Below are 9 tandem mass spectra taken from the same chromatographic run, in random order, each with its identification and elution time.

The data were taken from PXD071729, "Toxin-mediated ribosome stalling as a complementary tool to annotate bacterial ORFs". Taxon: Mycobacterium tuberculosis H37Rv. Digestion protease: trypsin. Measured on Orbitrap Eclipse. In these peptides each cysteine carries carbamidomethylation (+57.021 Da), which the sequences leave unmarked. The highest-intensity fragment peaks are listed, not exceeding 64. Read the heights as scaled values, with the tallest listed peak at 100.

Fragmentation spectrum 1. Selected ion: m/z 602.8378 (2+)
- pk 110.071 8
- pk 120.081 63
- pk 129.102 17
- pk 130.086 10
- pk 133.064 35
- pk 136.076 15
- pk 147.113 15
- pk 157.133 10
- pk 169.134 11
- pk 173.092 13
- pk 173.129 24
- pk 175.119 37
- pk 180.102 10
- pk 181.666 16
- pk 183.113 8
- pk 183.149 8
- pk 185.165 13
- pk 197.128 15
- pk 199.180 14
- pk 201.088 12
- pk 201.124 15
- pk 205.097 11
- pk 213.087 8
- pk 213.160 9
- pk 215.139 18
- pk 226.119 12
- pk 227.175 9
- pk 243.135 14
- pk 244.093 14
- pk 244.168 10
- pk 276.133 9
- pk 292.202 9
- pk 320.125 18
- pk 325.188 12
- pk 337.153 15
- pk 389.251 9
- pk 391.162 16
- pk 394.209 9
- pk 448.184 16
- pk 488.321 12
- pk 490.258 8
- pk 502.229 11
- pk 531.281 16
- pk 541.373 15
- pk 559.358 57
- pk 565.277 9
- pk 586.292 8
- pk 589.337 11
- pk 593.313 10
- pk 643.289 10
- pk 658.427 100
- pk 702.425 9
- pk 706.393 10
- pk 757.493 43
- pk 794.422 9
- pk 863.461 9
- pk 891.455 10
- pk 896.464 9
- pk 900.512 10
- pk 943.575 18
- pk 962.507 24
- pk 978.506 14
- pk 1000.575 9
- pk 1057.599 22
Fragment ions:
- y_1 +R, 175.119
- y_3 +LT, 389.251
- y_4 +V, 488.321
- y_5 +A, 559.358
- y_6 +V, 658.427
- y_7 +V, 757.493
- y_9 +DQ, 1000.575
- y_10 +G, 1057.599
- b_2 +FG, 205.097
- b_3 +D, 320.125
- b_4 +Q, 448.184
- F immonium, 120.081
Leading candidate: FGDQVVAVLTR, 99%
RT (min): 88.7

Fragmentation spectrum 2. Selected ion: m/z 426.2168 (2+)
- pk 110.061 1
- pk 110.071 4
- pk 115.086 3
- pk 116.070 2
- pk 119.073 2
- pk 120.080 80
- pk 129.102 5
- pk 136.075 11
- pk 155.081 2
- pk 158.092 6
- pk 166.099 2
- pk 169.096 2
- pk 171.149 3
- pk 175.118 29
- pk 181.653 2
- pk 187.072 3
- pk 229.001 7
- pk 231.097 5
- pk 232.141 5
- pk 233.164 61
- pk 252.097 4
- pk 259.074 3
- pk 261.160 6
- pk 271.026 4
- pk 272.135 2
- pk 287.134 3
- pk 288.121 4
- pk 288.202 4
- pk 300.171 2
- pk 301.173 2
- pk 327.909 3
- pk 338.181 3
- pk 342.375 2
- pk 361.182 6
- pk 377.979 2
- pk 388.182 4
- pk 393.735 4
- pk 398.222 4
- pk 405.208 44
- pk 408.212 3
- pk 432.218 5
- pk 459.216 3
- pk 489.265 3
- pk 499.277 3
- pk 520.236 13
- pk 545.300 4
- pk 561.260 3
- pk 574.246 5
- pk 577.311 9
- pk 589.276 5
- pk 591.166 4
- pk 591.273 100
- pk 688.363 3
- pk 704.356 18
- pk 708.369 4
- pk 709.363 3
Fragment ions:
- y_1 +R, 175.118
- y_3 +TE, 405.208
- y_4 +D, 520.236
- y_5 +A, 591.273
- y_6 +I, 704.356
- b_2 +FI, 261.160
- y_1-NH3, 158.092
- y_2-NH3, 287.134
- y_3-NH3, 388.182
- y_5-NH3, 574.246
- a_2, 233.164
- int(AD), 187.072
- int(TE), 231.097
- int(ADT), 288.121
- F immonium, 120.080
Leading candidate: FIADTER, 99%
RT (min): 35.8

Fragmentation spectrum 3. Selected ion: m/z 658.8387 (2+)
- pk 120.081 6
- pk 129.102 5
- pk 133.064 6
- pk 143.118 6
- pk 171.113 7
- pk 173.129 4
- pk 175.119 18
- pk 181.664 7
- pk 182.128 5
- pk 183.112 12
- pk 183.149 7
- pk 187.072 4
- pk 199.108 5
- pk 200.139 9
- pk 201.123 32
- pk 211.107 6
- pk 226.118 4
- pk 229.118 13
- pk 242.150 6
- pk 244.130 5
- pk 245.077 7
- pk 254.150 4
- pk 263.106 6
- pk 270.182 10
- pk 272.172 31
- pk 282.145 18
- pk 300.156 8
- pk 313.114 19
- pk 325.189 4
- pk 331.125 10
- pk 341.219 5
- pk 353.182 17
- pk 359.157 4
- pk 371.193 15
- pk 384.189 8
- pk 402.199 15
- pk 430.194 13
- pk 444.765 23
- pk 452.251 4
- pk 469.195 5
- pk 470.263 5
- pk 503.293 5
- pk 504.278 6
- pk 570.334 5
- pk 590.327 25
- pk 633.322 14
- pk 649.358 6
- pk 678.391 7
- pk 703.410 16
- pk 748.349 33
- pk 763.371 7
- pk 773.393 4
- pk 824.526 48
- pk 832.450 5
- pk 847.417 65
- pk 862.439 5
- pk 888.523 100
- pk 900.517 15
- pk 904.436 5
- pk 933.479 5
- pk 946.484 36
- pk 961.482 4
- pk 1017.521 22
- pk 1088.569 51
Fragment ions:
- y_1 +R, 175.119
- y_4 +LTD, 504.278
- y_5 +E, 633.322
- y_6 +D, 748.349
- y_7 +V, 847.417
- y_8 +V, 946.484
- y_9 +A, 1017.521
- y_10 +A, 1088.569
- b_2 +EV, 229.118
- b_3 +A, 300.156
- b_4 +A, 371.193
- b_5 +V, 470.263
- b_2-H2O, 211.107
- b_3-H2O, 282.145
- b_4-H2O, 353.182
- b_5-H2O, 452.251
- a_2, 201.123
- int(VA-CO), 143.118
- int(VA), 171.113
- int(VAA), 242.150
- int(DE), 245.077
- int(AVV), 270.182
- int(VAAV), 341.219
Leading candidate: EVAAVVDELTDR, 99%
Likely also present: ADSGVPIVM[+15.9949]LTAK (2+), giving b_2 187.072, b_4 331.125, b_5 430.194, y_6 678.391, y_8 888.523
RT (min): 82.1

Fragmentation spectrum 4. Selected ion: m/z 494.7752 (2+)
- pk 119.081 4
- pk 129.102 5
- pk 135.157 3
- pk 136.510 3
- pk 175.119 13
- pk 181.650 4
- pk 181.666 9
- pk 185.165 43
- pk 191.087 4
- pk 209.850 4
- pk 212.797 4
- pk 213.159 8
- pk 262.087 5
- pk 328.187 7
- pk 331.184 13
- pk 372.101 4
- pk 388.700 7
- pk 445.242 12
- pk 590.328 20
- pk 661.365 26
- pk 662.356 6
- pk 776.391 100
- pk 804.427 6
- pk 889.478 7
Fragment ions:
- y_1 +R, 175.119
- y_5, 590.328
- y_6 +A, 661.365
- y_6++, 331.184
- y_7 +D, 776.391
- y_7++, 388.700
- y_8 +I, 889.478
- y_8++, 445.242
- b_2 +VI, 213.159
- b_3 +D, 328.187
- a_2, 185.165
Leading candidate: VIDAGTKER, 99%
RT (min): 20.5

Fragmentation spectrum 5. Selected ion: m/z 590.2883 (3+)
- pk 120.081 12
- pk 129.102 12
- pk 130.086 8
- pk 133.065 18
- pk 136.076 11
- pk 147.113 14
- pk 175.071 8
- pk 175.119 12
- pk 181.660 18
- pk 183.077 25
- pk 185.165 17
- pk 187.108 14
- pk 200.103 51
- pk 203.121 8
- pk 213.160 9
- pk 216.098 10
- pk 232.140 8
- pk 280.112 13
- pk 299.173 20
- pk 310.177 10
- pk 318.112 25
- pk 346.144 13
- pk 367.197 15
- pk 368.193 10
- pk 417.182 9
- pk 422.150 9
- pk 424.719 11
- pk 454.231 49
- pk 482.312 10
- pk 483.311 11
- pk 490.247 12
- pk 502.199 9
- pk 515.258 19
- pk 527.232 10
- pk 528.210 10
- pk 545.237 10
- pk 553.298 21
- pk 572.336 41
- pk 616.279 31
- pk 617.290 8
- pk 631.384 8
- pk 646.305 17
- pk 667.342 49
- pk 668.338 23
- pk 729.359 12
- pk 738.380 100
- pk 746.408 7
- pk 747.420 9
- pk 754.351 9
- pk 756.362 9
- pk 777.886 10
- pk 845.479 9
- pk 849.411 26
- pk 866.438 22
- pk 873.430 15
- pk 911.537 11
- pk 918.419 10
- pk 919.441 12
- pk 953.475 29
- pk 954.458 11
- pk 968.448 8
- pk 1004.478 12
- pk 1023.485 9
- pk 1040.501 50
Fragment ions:
- y_1 +K, 147.113
- y_2 +Y, 310.177
- y_3 +G, 367.197
- y_4 +S, 454.231
- y_5 +V, 553.298
- y_6 +N, 667.342
- y_7 +A, 738.380
- y_8 +Q, 866.438
- y_9 +S, 953.475
- y_10 +S, 1040.501
- y_16++, 849.411
- b_2 +AQ, 200.103
- b_3 +V, 299.173
- b_5 +MD, 545.237
- b_6 +A, 616.279
- b_7 +L, 729.359
- y_1-H2O, 129.102
- y_1-NH3, 130.086
- y_8-H2O++, 424.719
- y_10-NH3, 1023.485
- b_2-NH3, 183.077
- b_5-H2O, 527.232
- b_5-NH3, 528.210
- int(SS), 175.071
- int(VS), 187.108
- int(SQ), 216.098
- int(MDA), 318.112
- int(VMD), 346.144
- int(VMDA), 417.182
- Y immonium, 136.076
Leading candidate: AQVMDALSSQANVSGYK, 99%
RT (min): 71.3

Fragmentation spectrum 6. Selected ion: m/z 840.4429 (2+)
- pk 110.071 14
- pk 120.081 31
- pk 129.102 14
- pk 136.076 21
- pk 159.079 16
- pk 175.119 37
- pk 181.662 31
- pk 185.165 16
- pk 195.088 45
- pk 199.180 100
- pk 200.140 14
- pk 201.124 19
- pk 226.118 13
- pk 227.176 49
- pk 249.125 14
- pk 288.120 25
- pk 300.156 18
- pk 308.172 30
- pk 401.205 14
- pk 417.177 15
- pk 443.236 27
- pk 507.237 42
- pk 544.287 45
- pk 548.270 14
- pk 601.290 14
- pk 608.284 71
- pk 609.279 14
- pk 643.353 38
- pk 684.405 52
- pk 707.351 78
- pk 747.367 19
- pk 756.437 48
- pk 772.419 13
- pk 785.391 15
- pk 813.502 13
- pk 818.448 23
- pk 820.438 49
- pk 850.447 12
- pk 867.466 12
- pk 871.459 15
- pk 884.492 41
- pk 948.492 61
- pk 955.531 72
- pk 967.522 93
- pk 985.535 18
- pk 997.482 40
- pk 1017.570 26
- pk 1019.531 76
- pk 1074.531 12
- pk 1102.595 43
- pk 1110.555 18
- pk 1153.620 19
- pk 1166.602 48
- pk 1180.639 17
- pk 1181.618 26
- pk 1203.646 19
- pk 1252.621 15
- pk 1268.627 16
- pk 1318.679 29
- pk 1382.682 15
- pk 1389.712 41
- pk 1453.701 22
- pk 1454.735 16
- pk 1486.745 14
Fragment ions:
- y_1 +R, 175.119
- y_4 +GQM[+15.9949], 507.237
- y_5 +T, 608.284
- y_6 +V, 707.351
- y_7 +L, 820.438
- y_8 +Q, 948.492
- y_9 +A, 1019.531
- y_10 +F, 1166.602
- y_12 +DT, 1382.682
- y_13 +A, 1453.701
- b_2 +II, 227.176
- y_4-CH4SO, 443.236
- y_5-CH4SO, 544.287
- y_7-CH4SO, 756.437
- y_8-CH4SO, 884.492
- y_10-CH4SO, 1102.595
- y_11-CH4SO, 1203.646
- y_12-CH4SO, 1318.679
- y_13-CH4SO, 1389.712
- b_6-H2O, 643.353
- b_9-H2O, 955.531
- a_2, 199.180
- int(VT), 201.124
- int(TF), 249.125
- int(ADT), 288.120
- int(IAD), 300.156
- int(IADT), 401.205
- F immonium, 120.081
Leading candidate: IIADTFAQLVTGQM[+15.9949]R, 99%
RT (min): 100.0

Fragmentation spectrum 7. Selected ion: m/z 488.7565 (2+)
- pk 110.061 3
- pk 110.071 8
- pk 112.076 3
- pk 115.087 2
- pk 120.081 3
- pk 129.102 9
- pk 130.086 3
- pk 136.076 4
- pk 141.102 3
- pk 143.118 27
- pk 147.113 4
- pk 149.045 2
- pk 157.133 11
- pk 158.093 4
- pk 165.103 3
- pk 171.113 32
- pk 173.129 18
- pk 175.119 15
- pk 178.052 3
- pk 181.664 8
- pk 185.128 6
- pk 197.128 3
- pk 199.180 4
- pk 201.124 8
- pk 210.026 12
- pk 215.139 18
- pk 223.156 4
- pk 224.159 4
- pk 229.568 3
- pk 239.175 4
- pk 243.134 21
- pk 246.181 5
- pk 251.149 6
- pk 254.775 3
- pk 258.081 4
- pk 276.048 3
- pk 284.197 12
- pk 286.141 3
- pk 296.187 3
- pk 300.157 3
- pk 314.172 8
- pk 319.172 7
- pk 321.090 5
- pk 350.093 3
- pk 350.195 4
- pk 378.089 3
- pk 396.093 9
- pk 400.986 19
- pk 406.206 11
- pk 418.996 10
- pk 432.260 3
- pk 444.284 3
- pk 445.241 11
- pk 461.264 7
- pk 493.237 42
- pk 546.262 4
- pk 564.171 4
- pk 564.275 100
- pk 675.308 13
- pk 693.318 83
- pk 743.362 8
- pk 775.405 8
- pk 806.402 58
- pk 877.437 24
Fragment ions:
- y_1 +R, 175.119
- y_3 +SG, 319.172
- y_4 +S, 406.206
- y_5 +S, 493.237
- y_6 +A, 564.275
- y_7 +E, 693.318
- y_8 +L, 806.402
- y_9 +A, 877.437
- b_2 +VA, 171.113
- b_3 +L, 284.197
- y_1-NH3, 158.093
- y_6-H2O, 546.262
- y_7-H2O, 675.308
- a_2, 143.118
- int(AL-CO), 157.133
- int(AL), 185.128
- int(LE-CO), 215.139
- int(LE), 243.134
- int(ALE), 314.172
Leading candidate: VALEASSSGR, 99%
RT (min): 31.2

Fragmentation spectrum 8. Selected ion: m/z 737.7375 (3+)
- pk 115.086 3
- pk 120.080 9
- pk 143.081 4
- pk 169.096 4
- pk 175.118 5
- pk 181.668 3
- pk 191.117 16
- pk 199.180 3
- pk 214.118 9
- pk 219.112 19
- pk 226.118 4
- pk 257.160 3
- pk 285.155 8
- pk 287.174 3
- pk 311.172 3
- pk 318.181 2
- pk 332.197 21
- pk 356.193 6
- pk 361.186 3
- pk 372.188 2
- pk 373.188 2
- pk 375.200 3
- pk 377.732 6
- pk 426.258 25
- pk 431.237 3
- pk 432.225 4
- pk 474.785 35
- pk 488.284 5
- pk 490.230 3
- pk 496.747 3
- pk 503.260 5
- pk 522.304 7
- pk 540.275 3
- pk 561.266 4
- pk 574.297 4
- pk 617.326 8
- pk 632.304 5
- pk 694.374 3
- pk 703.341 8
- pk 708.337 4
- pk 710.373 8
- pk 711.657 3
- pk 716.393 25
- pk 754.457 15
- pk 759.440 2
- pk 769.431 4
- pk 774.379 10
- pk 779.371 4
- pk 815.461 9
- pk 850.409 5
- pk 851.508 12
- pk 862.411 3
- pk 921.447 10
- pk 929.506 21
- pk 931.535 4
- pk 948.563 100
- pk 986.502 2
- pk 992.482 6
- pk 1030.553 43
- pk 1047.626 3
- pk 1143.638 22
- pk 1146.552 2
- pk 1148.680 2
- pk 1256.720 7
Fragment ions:
- y_1 +R, 175.118
- y_4 +AAN, 431.237
- y_7 +PLI, 754.457
- y_7++, 377.732
- y_8 +P, 851.508
- y_8++, 426.258
- y_9 +P, 948.563
- y_9++, 474.785
- y_10 +V, 1047.626
- y_11 +T, 1148.680
- b_2 +AA, 143.081
- b_3 +A, 214.118
- b_4 +A, 285.155
- b_5 +A, 356.193
- b_6 +F, 503.260
- b_7 +E, 632.304
- b_8 +A, 703.341
- b_9 +A, 774.379
- b_10 +F, 921.447
- b_11 +A, 992.482
- y_9-NH3, 931.535
- b_13-H2O, 1146.552
- a_2, 115.086
- a_4, 257.160
- int(AAAF), 361.186
- F immonium, 120.080
Leading candidate: AAAAAFEAAFAATVPPPLIAANR, 99%
Likely also present: AFLLTNVVELAER (2+), giving b_2 219.112, b_3 332.197, y_3 375.200, y_4 488.284, y_5 617.326, y_6 716.393, b_7 759.440, y_7 815.461, y_8 929.506, y_9 1030.553, y_10 1143.638, y_11 1256.720
RT (min): 111.3

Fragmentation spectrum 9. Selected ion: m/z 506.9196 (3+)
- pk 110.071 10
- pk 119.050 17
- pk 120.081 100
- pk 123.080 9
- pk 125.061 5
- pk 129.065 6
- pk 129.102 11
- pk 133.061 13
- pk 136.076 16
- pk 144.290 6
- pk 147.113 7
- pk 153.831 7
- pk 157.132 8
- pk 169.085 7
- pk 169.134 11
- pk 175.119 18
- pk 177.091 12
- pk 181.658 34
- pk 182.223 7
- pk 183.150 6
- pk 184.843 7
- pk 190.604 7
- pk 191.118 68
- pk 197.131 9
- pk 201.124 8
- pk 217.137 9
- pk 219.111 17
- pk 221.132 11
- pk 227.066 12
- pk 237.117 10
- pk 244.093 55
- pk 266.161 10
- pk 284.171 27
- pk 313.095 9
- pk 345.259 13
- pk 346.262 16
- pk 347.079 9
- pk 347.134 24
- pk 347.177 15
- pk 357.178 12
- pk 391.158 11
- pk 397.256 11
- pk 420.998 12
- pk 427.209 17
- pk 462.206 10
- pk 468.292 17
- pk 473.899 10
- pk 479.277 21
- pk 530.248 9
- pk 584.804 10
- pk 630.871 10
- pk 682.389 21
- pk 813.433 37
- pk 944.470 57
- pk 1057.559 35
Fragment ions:
- y_1 +K, 147.113
- y_2 +H, 284.171
- y_3 +L, 397.256
- y_4 +A, 468.292
- y_6 +DV, 682.389
- y_7 +M, 813.433
- y_8 +M, 944.470
- y_9 +I, 1057.559
- b_2 +AF, 219.111
- b_4 +DQ, 462.206
- y_1-H2O, 129.102
- y_2-H2O, 266.161
- y_10-NH3++, 584.804
- a_2, 191.118
- int(DQ), 244.093
- int(DQI), 357.178
- H immonium, 110.071
- F immonium, 120.081
Leading candidate: AFDQIMMDVALHK, 99%
RT (min): 98.1